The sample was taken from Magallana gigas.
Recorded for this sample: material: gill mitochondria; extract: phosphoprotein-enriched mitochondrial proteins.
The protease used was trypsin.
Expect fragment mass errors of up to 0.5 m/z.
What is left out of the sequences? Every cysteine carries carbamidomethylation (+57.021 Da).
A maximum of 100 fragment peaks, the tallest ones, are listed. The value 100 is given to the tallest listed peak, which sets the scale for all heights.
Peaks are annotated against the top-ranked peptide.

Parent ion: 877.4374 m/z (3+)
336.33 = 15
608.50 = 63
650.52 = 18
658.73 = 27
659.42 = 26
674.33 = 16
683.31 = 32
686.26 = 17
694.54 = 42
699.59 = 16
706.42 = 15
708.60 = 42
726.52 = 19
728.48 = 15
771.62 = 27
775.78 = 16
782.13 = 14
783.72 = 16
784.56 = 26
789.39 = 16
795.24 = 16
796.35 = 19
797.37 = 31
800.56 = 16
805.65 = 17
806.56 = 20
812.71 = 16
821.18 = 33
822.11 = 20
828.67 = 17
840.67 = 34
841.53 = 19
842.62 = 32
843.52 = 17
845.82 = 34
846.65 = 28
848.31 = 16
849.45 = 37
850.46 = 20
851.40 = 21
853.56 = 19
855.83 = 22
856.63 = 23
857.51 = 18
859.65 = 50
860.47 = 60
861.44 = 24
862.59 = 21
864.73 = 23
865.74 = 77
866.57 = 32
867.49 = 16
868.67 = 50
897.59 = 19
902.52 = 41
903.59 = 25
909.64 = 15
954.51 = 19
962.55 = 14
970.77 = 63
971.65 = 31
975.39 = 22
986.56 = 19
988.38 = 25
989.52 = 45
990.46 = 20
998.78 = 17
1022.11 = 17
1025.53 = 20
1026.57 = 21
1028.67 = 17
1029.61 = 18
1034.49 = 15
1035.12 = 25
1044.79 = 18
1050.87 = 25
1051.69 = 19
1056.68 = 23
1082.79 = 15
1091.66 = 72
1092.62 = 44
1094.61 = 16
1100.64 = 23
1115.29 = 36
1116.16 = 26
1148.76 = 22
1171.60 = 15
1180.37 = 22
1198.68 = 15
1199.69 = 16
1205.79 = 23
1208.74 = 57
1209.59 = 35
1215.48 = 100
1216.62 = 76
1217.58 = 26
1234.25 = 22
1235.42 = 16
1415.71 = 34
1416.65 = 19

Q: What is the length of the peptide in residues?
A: Length: 24 residues.

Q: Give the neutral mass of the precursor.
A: That works out to 2629.290 Da: (m/z − 1.00728) × 3.

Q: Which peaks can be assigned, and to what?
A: b3 at 336.33 | y12^2 at 608.50 | b6-NH3 at 674.33 | y7 at 706.42 | b12^2 at 708.60 | y14^2 at 726.52 | y16^2 at 840.67 | y9 at 902.52 | y9 M+1 at 903.59 | y18^2 at 970.77 | y10 at 989.52 | y10 M+1 at 990.46 | b18^2 at 998.78 | y19^2 at 1034.49 | y20^2 at 1091.66 | y22^2 at 1205.79 | y12 at 1215.48 | y12 M+1 at 1216.62 | b12 at 1415.71 | b12 M+1 at 1416.65

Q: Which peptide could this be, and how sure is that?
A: YGDLNQFLLDHVPESPVAMATNAK
Certainty: confident
Also possible: none

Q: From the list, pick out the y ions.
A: y7, y9, y10, y12, y14, y16, y18, y19, y20 and y22.

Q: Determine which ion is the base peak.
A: The peak at m/z 1215.48 is assigned to y12, which represents the last 12 residues (PESPVAMATNAK), charge 1+.

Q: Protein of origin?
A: Discoidin domain-containing receptor 2 (A0A8W8LEW8), residues 831 to 854; number of other genes with the same peptide: 4.

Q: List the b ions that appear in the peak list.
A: b3, b12 and b18.